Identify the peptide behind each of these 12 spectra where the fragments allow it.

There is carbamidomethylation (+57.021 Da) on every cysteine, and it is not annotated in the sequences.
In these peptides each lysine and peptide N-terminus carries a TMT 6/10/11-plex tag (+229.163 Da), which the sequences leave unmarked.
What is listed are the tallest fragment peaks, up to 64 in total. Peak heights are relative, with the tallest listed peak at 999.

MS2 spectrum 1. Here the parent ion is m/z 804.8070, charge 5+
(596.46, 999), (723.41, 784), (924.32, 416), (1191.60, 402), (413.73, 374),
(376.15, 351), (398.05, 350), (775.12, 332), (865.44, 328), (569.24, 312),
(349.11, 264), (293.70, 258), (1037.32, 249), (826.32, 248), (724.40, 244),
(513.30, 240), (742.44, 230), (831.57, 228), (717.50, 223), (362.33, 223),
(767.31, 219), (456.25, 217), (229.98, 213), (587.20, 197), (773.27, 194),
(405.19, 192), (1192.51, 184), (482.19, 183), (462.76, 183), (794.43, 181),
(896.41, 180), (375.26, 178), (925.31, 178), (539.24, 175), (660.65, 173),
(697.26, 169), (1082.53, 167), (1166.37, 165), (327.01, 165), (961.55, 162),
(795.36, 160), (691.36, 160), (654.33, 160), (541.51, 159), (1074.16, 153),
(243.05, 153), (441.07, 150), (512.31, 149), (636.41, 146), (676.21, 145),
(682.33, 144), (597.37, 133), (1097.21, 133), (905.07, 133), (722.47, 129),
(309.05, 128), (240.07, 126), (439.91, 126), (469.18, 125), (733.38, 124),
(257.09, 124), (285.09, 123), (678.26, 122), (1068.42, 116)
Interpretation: AAS(ph)QQEIEQSIETLNM(ox)LM(ox)LDLEPASAAAPLHK
Confidence: 99%
Error: -1.3 ppm; Taxon: Homo sapiens; Stretches of unproven order: A1-S3, Q4-E6, Q9-M16, L21-E22, P23-A24, S25-A26, P29-L30
Peak identities:
257.09 y(2)++
362.33 y(4)++
376.15 y(1)
398.05 b(5)++ or y(5)++
512.31 y(8)++
513.30 y(2)
539.24 b(3)
569.24 b(4)-H3PO4
596.46 y(10)++
697.26 b(5)-H3PO4
717.50 y(12)++
723.41 y(4)
724.40 y(4) M+1
767.31 a(5)
775.12 y(13)++
794.43 y(5)
826.32 b(6)-H3PO4
831.57 y(14)++
865.44 y(6)
905.07 y(15)++
924.32 b(6)
925.31 b(6) M+1
961.55 y(16)++
1037.32 b(7)
1068.42 b(8)-H3PO4
1166.37 b(8)
1191.60 y(10)
1192.51 y(10) M+1

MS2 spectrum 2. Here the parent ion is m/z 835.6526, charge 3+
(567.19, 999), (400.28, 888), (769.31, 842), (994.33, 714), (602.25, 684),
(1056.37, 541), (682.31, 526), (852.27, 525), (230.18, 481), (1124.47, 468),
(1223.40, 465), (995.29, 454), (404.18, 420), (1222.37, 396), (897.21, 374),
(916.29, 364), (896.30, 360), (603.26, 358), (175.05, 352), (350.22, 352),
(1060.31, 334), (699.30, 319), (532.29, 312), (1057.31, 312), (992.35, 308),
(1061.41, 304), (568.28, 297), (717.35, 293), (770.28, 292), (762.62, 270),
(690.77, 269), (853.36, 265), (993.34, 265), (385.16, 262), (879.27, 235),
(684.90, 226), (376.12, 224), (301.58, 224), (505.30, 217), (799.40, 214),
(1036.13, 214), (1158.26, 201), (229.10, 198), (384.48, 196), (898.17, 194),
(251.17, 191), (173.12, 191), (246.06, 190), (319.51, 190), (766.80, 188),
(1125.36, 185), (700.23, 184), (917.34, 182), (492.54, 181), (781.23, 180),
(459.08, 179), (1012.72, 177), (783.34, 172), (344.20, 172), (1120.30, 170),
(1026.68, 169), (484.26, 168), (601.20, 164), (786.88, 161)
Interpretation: S(ph)M(ox)GYDDLDYGM(ox)M(ox)SDYGTAR
Confidence: 99%
Error: -2.5 ppm; Taxon: Homo sapiens; Stretches of unproven order: S1-G3, Y4-D5, L7-D8, G16-T17
Peak identities:
175.05 y(1)
229.10 y(2)-NH3
246.06 y(2)
385.16 y(7)++
404.18 y(4)
532.29 y(9)++
567.19 y(5)
568.28 y(5) M+1
601.20 b(3)
682.31 y(6)
690.77 y(12)-H2O++
769.31 y(7)
770.28 y(7) M+1
781.23 b(5)-H3PO4
879.27 b(5)
896.30 b(6)-H3PO4
916.29 y(8)
917.34 y(8) M+1
994.33 b(6)
995.29 b(6) M+1
1120.30 y(10)
1124.47 b(8)-H3PO4
1125.36 b(8)-H3PO4 M+1
1222.37 b(8)

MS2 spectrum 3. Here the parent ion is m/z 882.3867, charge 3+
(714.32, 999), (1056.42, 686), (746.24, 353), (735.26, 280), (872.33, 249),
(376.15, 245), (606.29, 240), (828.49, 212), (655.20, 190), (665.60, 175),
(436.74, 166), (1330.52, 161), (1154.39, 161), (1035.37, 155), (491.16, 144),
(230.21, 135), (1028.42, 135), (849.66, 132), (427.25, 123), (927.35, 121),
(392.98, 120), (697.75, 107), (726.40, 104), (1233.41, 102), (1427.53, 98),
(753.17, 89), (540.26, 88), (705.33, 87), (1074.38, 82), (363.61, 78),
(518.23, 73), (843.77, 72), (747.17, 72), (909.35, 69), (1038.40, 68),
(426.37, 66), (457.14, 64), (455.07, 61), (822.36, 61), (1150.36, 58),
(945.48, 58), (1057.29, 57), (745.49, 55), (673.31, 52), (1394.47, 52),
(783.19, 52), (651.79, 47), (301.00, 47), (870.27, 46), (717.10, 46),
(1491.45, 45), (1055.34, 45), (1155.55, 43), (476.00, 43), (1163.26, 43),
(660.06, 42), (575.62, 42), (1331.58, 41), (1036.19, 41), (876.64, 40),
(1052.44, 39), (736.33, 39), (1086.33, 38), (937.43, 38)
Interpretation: GAS(ph)LDAGSGEPPM(ox)DYHEDDK
Confidence: 99%
Error: -0.9 ppm; Taxon: Homo sapiens; Stretches of unproven order: G1-D5, A6-E10, P12-M13
Peak identities:
376.15 y(1)
427.25 b(3)-H3PO4
436.74 y(5)++
491.16 y(2)
518.23 y(6)++
540.26 b(4)-H3PO4
575.62 y(7)++
606.29 y(3)
655.20 b(5)-H3PO4
697.75 y(9)++
726.40 b(6)-H3PO4
735.26 y(4)
736.33 y(4) M+1
746.24 y(10)++
753.17 b(5)
849.66 p-H3PO4+++
870.27 b(8)-H3PO4
872.33 y(5)
927.35 b(9)-H3PO4
1035.37 y(6)
1036.19 y(6) M+1
1056.42 b(10)-H3PO4
1057.29 b(10)-H3PO4 M+1
1086.33 b(19)-H3PO4++
1150.36 y(7)
1154.39 b(10)
1155.55 b(10) M+1
1233.41 b(11)-H2O
1330.52 b(12)-H2O
1331.58 b(12)-H2O M+1
1394.47 y(9)
1491.45 y(10)

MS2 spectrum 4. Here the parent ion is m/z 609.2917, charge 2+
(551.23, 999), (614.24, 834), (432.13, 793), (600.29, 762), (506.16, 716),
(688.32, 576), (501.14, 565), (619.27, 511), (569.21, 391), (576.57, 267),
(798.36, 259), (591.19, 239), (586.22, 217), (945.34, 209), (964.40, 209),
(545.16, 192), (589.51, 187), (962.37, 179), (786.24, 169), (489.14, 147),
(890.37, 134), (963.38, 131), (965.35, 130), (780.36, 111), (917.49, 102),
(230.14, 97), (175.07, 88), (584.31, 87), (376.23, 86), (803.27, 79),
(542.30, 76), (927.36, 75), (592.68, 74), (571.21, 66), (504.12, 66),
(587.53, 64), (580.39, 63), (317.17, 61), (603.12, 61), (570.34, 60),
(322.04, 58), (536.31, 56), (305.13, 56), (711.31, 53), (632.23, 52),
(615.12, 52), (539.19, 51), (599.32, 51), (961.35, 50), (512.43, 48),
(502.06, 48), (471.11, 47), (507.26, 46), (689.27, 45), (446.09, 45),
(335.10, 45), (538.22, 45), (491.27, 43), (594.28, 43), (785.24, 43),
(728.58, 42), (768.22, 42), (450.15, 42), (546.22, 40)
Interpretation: SDS(ph)LPSFR
Confidence: 55%
Not ruled out: SDSLPS(ph)FR (prob. 45%)
The fragments leave the site open.
Taxon: Homo sapiens
Peak identities for the first candidate:
175.07 y(1)
305.13 y(2)-NH3
317.17 b(1)
322.04 y(2)
432.13 b(2)
489.14 y(4)-NH3
501.14 b(3)-H3PO4
502.06 b(3)-H3PO4 M+1
506.16 y(4)
507.26 y(4) M+1
571.21 a(3)
599.32 b(3)
600.29 p-H2O++
614.24 b(4)-H3PO4
615.12 b(4)-H3PO4 M+1
619.27 y(5)
688.32 y(6)-H3PO4
689.27 y(6)-H3PO4 M+1
711.31 b(5)-H3PO4
768.22 y(6)-H2O
786.24 y(6)
798.36 b(6)-H3PO4
803.27 y(7)-H3PO4
945.34 b(7)-H3PO4

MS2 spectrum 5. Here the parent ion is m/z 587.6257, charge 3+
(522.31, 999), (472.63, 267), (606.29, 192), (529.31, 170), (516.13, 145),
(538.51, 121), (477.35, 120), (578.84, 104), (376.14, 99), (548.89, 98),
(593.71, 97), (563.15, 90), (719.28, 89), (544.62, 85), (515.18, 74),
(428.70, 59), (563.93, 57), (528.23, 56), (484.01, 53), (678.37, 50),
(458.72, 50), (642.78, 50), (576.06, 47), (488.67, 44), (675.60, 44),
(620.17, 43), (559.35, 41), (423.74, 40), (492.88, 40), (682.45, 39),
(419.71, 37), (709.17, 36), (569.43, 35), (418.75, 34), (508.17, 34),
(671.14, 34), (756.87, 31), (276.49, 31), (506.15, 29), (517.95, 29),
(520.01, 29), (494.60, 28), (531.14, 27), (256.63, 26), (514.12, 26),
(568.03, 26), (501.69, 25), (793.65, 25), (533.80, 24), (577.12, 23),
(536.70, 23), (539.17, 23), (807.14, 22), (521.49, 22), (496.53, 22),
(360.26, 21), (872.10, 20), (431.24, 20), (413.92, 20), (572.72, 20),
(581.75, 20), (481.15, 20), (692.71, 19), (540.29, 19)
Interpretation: S(ph)LS(ph)VEHLETK
Confidence: 99%
Error: -0.7 ppm; Taxon: Homo sapiens; Stretches of unproven order: S1-E5
Peak identities:
376.14 y(1)
428.70 y(5)++
472.63 b(6)-H3PO4++
477.35 y(2)
529.31 b(7)-H3PO4++
593.71 b(8)-H3PO4++
606.29 y(3)
719.28 y(4)

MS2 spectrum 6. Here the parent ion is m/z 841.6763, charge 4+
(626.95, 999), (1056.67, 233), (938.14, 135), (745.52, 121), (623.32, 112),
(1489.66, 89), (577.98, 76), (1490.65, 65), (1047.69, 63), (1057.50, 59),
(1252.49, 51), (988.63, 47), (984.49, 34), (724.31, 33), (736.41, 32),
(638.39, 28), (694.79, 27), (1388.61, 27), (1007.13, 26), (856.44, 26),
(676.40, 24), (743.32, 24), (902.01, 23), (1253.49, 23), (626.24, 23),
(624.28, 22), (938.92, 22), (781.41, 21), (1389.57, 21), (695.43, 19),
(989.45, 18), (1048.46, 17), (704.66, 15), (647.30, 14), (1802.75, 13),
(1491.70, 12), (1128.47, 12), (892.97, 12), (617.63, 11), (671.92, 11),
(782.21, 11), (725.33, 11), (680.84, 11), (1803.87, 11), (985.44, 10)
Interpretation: unidentified

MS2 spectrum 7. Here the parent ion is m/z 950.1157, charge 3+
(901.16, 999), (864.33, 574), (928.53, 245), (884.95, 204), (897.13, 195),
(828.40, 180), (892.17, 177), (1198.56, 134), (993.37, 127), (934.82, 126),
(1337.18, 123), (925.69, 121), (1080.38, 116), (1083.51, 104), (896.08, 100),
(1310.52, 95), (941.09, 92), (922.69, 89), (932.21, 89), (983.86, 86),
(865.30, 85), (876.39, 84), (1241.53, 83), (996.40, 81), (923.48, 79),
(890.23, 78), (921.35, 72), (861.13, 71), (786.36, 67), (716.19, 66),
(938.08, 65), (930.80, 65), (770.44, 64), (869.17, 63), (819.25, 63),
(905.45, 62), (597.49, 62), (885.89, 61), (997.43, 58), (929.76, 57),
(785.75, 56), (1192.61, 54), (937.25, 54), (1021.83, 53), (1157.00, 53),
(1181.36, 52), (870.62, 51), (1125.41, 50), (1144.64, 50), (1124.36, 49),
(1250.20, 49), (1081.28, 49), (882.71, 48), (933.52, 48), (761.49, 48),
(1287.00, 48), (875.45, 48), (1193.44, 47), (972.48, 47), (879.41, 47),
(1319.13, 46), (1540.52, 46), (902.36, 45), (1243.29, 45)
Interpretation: unassigned

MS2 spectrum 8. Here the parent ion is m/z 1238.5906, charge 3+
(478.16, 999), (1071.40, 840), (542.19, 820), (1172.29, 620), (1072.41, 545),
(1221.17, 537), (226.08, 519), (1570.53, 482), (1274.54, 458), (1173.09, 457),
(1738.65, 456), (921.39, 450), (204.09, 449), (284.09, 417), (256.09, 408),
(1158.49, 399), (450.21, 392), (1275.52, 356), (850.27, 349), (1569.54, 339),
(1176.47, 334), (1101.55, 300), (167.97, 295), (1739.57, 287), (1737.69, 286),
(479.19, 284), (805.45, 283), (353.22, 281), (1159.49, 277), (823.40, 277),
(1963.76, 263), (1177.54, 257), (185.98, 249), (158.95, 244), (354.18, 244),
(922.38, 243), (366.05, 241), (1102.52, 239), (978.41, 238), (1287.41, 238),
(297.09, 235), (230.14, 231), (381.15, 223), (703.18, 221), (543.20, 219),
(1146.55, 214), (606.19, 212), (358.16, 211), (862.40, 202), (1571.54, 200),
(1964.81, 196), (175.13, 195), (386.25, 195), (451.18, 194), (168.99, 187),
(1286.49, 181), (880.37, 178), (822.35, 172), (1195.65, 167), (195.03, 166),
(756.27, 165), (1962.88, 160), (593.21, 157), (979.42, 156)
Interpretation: GVSS(ph)PIAGPAQPPPWPQPAPWSQPAFYDSSER
Confidence: 85%
Not ruled out: GVS(ph)SPIAGPAQPPPWPQPAPWSQPAFYDSSER (prob. 10%)
The fragments leave the site open.
Error: -1.5 ppm; Taxon: Homo sapiens; Stretches of unproven order: G1-V2, S3-I6, P9-A10, P13-W15, P16-Q17, P18-A19, P20-W21, S22-Q23, P24-F26, S29-E31
Peak identities for the first candidate:
158.95 imm. W
175.13 y(1)
297.09 y(5)++
358.16 a(2)
386.25 b(2)
478.16 y(4)
479.19 y(4) M+1
542.19 b(4)-H3PO4
543.20 b(4)-H3PO4 M+1
593.21 y(5)
756.27 y(6)
822.35 a(6)
823.40 b(7)-H3PO4
850.27 b(6)
880.37 b(8)-H3PO4
921.39 b(7)
922.38 b(7) M+1
978.41 b(8)
979.42 b(8) M+1
1071.40 y(9)
1072.41 y(9) M+1
1146.55 b(10)
1172.29 y(20)++
1274.54 b(11)
1275.52 b(11) M+1
1286.49 y(11)
1569.54 y(13)
1737.69 y(15)
1962.88 y(17)

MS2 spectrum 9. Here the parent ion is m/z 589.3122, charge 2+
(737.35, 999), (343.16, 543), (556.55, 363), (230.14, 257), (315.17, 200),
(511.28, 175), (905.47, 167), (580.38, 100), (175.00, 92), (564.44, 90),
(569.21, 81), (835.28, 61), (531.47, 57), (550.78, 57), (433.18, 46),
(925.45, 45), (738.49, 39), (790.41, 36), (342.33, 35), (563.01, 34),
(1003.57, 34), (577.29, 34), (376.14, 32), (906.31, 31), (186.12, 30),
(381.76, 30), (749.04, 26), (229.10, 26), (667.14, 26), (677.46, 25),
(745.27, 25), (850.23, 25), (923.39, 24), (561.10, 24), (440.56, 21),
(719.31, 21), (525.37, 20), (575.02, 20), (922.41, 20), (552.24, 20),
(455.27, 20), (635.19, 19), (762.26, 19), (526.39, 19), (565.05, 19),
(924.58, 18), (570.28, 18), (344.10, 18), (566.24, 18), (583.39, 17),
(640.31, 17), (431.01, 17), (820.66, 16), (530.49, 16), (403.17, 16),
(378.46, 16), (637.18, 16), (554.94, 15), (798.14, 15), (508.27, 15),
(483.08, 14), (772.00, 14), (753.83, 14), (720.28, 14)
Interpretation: LPAPS(ph)IDR
Confidence: 99%
Error: -0.7 ppm; Taxon: Homo sapiens; Stretches of unproven order: P2-A3, P4-S5, I6-D7
Peak identities:
175.00 y(1)
315.17 a(1)
343.16 b(1)
403.17 y(3)
511.28 b(3)
569.21 y(5)-H3PO4
570.28 y(5)-H3PO4 M+1
580.38 p-H2O++
640.31 y(6)-H3PO4
667.14 y(5)
677.46 b(5)-H3PO4
737.35 y(7)-H3PO4
738.49 y(7)-H3PO4 M+1
790.41 b(6)-H3PO4
835.28 y(7)
905.47 b(7)-H3PO4
906.31 b(7)-H3PO4 M+1
1003.57 b(7)

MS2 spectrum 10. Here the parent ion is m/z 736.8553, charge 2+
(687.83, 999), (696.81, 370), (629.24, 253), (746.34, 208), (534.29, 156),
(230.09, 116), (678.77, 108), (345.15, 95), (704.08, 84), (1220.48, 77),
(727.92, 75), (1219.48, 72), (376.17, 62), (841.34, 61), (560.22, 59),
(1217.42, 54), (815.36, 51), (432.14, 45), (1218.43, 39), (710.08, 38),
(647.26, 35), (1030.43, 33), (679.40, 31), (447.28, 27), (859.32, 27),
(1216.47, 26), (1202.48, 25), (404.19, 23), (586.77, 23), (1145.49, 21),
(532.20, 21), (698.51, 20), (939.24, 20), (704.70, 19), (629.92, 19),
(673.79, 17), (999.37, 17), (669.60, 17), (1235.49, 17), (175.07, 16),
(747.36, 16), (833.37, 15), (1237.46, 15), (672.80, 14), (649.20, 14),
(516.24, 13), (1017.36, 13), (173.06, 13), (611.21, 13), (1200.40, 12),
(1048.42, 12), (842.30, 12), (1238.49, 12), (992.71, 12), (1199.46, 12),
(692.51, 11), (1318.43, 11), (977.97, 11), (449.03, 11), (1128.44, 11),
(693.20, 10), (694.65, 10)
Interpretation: DSQS(ph)PDSAK
Confidence: 99%
Error: -0.1 ppm; Stretches of unproven order: P5-D6
Peak identities:
345.15 b(1)
376.17 y(1)
404.19 a(2)
432.14 b(2)
447.28 y(2)
532.20 a(3)
534.29 y(3)
560.22 b(3)
629.24 b(4)-H3PO4
687.83 p-H3PO4++
710.08 b(4)-NH3
727.92 p-H2O++
746.34 y(5)
747.36 y(5) M+1
815.36 y(6)-H3PO4
841.34 b(6)-H3PO4
842.30 b(6)-H3PO4 M+1
999.37 b(8)-H3PO4
1030.43 y(8)-H3PO4

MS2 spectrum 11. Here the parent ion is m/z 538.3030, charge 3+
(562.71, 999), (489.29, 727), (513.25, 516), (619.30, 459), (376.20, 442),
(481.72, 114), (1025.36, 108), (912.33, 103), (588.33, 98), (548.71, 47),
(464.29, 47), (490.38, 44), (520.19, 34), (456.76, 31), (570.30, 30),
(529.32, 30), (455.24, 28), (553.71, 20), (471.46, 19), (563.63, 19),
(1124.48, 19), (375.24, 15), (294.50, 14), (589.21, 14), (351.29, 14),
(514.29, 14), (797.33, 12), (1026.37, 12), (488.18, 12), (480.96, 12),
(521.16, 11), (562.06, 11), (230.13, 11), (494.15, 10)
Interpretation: ASS(ph)LEDLVLK
Confidence: 50%
Not ruled out: AS(ph)SLEDLVLK (prob. 45%)
The fragments leave the site open.
Taxon: Homo sapiens
Peak identities for the first candidate:
376.20 y(1)
456.76 b(6)++
489.29 y(2)
490.38 y(2) M+1
513.25 b(7)++
562.71 b(8)++
588.33 y(3)
589.21 y(3) M+1
619.30 b(9)++
797.33 b(5)
912.33 b(6)
1025.36 b(7)
1124.48 b(8)

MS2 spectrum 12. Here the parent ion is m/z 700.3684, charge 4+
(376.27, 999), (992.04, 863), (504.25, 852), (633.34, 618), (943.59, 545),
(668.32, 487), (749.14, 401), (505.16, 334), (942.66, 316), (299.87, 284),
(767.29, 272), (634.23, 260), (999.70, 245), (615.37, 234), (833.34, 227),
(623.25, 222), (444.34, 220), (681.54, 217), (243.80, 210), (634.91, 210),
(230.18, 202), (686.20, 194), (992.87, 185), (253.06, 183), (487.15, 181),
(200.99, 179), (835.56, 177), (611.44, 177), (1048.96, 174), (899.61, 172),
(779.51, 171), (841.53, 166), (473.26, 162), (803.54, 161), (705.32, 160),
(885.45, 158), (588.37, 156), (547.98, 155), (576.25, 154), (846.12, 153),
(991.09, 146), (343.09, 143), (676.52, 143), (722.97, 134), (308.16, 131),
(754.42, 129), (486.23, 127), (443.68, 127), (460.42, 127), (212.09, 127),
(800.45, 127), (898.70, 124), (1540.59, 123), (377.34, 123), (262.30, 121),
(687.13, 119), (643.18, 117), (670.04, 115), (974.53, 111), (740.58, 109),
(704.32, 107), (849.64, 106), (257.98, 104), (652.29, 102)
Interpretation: LTPPESQS(ph)PLHWLADLAEQK
Confidence: 85%
Not ruled out: LTPPES(ph)QSPLHWLADLAEQK (prob. 10%)
The fragments leave the site open.
Error: -0.4 ppm; Taxon: Homo sapiens; Stretches of unproven order: P3-E5, S6-H11, W12-L13, A14-L16
Peak identities for the first candidate:
343.09 b(1)
376.27 y(1)
377.34 y(1) M+1
444.34 b(2)
486.23 y(2)-H2O
504.25 y(2)
505.16 y(2) M+1
615.37 y(3)-H2O
633.34 y(3)
634.23 y(3) M+1
704.32 y(4)
749.14 b(11)++
767.29 b(5)
800.45 y(5)-NH3
849.64 b(13)-H3PO4++
898.70 b(13)++
942.66 b(15)-H3PO4++

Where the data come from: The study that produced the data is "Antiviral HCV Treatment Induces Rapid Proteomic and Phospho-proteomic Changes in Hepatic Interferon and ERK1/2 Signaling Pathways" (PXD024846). Sample species: Homo sapiens. The study asks how the liver proteome and phosphoproteome change when chronic hepatitis C is treated with direct-acting antivirals. Paired liver biopsies from 8 patients, taken before and immediately after treatment, were TMT-labelled and analysed for global proteins and phosphopeptides. The instrument used was Orbitrap Fusion. Fragment tolerance: 0.5 m/z.